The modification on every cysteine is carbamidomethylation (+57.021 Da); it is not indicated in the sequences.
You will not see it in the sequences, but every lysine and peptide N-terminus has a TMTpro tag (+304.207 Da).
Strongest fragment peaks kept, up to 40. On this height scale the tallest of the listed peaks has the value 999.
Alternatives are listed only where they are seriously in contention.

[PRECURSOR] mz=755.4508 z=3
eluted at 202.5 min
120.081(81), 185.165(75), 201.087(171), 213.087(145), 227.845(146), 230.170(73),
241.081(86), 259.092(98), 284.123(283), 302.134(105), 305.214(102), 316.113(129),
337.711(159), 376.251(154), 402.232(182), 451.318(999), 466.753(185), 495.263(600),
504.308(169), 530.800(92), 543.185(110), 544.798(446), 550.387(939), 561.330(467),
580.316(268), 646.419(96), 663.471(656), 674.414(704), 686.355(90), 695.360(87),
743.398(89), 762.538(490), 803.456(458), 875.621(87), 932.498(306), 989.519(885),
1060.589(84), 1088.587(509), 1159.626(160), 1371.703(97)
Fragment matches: 451.32 y1; 550.39 y2; 663.47 y3; 762.54 y4; 875.62 y5; 376.25 b1; 504.31 b2; 561.33 b3; 674.41 b4; 803.46 b5; 932.50 b6; 989.52 b7; 1088.59 b8; 1159.63 b9; 1371.70 b11-H2O; 646.42 a4; 1060.59 a8; 201.09 int(AE); 241.08 int(EE-H2O); 259.09 int(EE); 284.12 int(AET-H2O); 302.13 int(AET); 316.11 int(EEG); 305.21 cleaved tag
Top candidate: AQGLEEGVAETLVLVK - 99%
Modifications: only the fixed ones | Chemical formula: C89[13C]14H176N20[15N]4O31 | Error: +0.9 ppm | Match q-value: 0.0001 | Protein: Inactive tyrosine-protein kinase 7 (PTK7, Q13308) | Protein positions: 815-830

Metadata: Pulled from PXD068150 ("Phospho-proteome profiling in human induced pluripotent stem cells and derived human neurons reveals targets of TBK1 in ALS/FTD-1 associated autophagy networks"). Source species: Homo sapiens. Recorded for this sample: method: TMTpro 18-plex, Orbitrap HCD MS2. The digesting enzyme was trypsin. Precursor fragmentation: HCD.